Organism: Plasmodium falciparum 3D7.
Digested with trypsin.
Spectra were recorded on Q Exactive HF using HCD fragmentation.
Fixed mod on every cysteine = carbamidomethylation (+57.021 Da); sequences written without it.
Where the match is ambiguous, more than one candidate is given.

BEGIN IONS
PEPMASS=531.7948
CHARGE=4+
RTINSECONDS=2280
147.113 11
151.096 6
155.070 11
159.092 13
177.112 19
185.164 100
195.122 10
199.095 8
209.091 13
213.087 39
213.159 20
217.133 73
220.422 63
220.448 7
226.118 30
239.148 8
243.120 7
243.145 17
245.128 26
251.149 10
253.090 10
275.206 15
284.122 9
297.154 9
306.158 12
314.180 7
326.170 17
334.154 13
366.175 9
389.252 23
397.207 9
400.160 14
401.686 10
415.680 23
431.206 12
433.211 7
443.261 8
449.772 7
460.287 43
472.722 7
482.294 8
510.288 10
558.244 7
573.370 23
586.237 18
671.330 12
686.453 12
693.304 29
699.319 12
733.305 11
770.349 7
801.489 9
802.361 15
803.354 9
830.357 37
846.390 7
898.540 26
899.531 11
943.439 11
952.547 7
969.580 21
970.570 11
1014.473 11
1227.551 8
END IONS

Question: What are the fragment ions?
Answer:
147.113  y(1)
159.092  immonium W
185.164  a(2)
213.159  b(2)
275.206  y(2)
284.122  internal APD
314.180  internal ANK
326.170  internal PDI
366.175  internal DHI
389.252  y(3)
397.207  internal IAPD
400.160  internal FDH
431.206  internal PFW
443.261  y(4)-NH3
449.772  y(8)^2
460.287  y(4)
510.288  internal PDILA
573.370  y(5)
586.237  internal WFDH
686.453  y(6)
693.304  internal PFWFD
801.489  y(7)
830.357  internal PFWFDH
898.540  y(8)
952.547  y(9)-NH3
969.580  y(9)

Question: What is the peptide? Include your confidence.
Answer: VLPFWFDHIAPDILANKK (prob. 99%)

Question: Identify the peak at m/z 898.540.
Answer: The ion observed at m/z 898.540 is y(8). It represents the last 8 residues (PDILANKK), charge 1+.